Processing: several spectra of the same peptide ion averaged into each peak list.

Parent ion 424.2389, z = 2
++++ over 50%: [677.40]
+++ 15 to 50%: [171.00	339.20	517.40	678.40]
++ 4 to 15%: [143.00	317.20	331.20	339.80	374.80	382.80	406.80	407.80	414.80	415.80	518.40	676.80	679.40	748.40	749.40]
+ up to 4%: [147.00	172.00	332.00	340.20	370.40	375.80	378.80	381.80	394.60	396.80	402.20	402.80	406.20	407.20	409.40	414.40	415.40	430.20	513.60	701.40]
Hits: {"VAC(cam)SIGLK": "99%"}
Modifications: carbamidomethylation on C3
Chemical formula: C36H66N10O11S
Monoisotopic mass: 846.4633 Da
Explained intensity: 73%
Cleavages seen: 5 of 7
Order taken from the database: S4-I5, G6-L7
Fragment assignments:
y1	147.00
y3	317.20
y5	517.40
y6	677.40
y6²⁺	339.20
y7	748.40
y7²⁺	374.80
b2	171.00
b3	331.20
b7	701.40
a2	143.00
y5 isotope	518.40
y6 isotope	678.40
y7 isotope	749.40

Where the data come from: Source organism: Danio rerio. Peptides were fragmented with CID. Fragments were measured at unit resolution, so match them within 0.5 m/z.